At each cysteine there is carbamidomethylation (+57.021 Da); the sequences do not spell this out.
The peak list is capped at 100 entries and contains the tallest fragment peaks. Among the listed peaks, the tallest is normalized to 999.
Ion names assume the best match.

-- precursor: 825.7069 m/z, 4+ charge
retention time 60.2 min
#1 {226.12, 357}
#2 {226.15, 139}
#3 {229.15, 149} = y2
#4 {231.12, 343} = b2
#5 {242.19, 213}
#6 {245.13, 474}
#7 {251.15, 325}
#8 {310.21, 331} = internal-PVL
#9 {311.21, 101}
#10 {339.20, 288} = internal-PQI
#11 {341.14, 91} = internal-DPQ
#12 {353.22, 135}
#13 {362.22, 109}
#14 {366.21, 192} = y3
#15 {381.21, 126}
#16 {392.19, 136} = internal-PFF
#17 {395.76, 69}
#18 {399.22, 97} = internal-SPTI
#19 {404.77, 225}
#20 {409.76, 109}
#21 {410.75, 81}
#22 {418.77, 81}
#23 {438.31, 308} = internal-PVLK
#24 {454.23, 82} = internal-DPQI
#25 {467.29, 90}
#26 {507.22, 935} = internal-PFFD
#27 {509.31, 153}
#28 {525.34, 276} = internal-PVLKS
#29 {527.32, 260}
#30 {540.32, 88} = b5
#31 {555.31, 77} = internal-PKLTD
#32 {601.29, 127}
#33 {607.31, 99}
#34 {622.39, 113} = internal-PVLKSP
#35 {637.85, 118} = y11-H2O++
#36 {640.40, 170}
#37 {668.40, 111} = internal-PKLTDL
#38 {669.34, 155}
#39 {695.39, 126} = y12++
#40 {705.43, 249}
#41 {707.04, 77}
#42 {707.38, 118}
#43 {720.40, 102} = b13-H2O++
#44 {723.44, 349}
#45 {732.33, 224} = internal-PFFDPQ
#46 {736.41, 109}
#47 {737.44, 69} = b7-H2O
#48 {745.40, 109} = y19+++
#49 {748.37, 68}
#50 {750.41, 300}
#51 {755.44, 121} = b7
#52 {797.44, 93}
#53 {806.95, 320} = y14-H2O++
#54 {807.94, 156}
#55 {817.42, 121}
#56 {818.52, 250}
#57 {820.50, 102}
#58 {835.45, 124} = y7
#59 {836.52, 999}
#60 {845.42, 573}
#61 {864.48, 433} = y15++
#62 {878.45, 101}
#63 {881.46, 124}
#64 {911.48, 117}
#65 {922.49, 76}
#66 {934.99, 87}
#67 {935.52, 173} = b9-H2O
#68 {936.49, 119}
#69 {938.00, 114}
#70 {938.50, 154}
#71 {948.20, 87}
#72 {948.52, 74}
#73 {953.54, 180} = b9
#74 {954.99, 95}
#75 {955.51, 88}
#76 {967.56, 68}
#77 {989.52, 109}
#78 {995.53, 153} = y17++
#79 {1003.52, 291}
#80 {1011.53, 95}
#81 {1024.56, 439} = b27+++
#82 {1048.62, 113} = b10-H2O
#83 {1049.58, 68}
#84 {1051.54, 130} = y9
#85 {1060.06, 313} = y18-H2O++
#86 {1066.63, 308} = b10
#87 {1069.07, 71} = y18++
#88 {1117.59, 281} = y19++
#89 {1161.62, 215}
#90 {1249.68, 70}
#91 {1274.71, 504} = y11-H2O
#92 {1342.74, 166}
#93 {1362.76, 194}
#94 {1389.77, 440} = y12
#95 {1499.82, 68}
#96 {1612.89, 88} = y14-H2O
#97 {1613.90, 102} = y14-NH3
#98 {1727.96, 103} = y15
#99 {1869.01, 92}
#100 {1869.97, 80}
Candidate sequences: {"VMPVLKSPTIPFFDPQIPKLTDLENLHLP": 0.90}
Modified residues: none
Elemental formula: C156H247N35O41S
Calculated monoisotopic mass: 3298.8039 Da
Precursor error: -1.6 ppm
Matched intensity: 47%
Bond coverage: 13 of 28
Protein: Beta-casein (CSN2, P05814)
Order taken from the database: V1-M2, P3-L5, K6-S7, P8-T9, F13-D14, P15-I17, P18-L20, T21-D22, L23-L26, L28-P29

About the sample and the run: The origin of the sample is Homo sapiens. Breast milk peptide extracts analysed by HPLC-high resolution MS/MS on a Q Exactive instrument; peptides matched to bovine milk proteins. Recorded for this sample: material: breast milk. For these spectra the fragmentation method was HCD.